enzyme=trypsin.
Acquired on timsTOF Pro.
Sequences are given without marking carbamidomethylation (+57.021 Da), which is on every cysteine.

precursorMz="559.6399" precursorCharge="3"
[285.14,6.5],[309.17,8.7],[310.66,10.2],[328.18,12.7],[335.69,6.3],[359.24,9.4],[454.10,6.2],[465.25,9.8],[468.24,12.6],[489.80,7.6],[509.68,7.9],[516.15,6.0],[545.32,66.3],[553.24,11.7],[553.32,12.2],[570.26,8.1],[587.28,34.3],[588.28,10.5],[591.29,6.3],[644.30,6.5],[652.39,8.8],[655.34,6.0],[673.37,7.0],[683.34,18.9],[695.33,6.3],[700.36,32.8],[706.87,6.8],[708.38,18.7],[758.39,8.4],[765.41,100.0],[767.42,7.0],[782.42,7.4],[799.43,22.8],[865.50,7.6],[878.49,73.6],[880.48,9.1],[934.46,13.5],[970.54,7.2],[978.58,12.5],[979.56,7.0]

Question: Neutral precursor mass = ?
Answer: In daltons, 1675.898, from (m/z − 1.00728) × 3.

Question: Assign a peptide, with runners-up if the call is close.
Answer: TDKNQLVLGYWAIR (0.95); or TDKNQLVLGYWALR (0.05)
The sequence fits with Ile and with Leu.

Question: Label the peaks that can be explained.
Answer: 359.24 y3; 545.32 y4; 708.38 y5; 765.41 y6; 878.49 y7; 587.28 b5; 700.36 b6; 799.43 b7; 570.26 b5-NH3; 285.14 b5-H2O++; 683.34 b6-NH3

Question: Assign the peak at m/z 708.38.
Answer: What appears at m/z 708.38 is y5, namely the last 5 residues (YWAIR), charge 1+.

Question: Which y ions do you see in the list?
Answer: y3, y4, y5, y6 and y7.

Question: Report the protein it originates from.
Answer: glutathione transferase (JYZ213_LOCUS27398, A0A814X6B1, Adineta steineri), residues 6 to 19 (shared; other genes: 17).